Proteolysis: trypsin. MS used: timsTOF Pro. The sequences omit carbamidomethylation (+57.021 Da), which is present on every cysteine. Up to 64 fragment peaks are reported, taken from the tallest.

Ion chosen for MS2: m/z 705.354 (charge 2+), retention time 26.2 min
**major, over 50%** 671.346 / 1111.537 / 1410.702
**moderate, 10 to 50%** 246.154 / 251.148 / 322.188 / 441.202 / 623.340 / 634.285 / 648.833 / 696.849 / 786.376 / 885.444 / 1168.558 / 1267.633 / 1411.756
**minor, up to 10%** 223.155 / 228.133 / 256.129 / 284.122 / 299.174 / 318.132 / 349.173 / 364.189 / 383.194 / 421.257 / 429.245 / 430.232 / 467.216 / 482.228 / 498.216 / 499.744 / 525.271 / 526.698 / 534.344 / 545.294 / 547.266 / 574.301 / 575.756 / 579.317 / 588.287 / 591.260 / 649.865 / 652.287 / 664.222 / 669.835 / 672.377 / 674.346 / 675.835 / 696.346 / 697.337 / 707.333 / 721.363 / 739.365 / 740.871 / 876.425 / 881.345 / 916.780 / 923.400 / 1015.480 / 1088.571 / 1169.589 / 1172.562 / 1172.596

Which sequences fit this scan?
1. AAVGPEVDPAAADAR | 99%

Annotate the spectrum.
228.13,internal AVG
246.15,y2
299.17,b4
383.19,internal VGPE
441.20,internal PEVD
525.27,b6
547.27,y11-H2O++
574.30,y6
669.84,y14++
671.35,y7
696.35,parent-H2O++
696.85,parent-NH3++
721.36,b8-H2O
739.37,b8
786.38,y8
885.44,y9
1111.54,y11
1168.56,y12
1267.63,y13